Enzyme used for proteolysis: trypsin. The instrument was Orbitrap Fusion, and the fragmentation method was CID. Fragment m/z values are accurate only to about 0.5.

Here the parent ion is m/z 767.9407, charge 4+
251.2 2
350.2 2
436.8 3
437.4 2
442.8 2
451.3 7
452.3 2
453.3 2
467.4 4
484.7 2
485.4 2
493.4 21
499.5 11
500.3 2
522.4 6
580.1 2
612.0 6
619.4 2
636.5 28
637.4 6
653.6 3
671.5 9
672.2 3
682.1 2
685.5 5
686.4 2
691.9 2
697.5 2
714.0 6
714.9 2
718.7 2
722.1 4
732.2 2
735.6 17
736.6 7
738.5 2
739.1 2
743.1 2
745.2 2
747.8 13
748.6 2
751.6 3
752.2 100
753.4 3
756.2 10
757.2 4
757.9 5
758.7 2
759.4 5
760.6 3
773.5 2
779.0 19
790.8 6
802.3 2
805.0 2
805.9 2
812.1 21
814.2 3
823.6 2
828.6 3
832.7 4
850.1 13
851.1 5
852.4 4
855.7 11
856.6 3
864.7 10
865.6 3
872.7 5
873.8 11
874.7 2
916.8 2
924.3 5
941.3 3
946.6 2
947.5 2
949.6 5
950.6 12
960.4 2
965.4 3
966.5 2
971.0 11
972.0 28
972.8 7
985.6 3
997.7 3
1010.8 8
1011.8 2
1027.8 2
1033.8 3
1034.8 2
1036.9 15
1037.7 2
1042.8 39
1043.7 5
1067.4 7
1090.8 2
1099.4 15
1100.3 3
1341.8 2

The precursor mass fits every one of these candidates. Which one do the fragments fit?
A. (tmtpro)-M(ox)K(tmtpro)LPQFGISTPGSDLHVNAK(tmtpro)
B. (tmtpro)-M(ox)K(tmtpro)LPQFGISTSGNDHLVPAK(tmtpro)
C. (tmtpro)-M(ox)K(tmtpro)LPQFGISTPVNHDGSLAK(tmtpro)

Option A. The b and y ion matches total 29 for A, 22 for B and 21 for C.

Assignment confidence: 0.99
Labelled peaks: y1 at 451.3 | y6^2 at 493.4 | b3^2 at 499.5 | y2 at 522.4 | y3 at 636.5 | y3 M+1 at 637.4 | y10^2 at 671.5 | y11^2 at 722.1 | y4 at 735.6 | y4 M+1 at 736.6 | b16^3 at 779.0 | b17^3 at 812.1 | b18^3 at 850.1 | b10-H2O^2 or y5-NH3 at 855.7 | b10^2 at 864.7 | y5 at 872.7 | b19^3 at 873.8 | y15^2 at 924.3 | y6 at 985.6 | b3 at 997.7 | y17^2 at 1036.9 | b14^2 at 1042.8 | b15^2 at 1099.4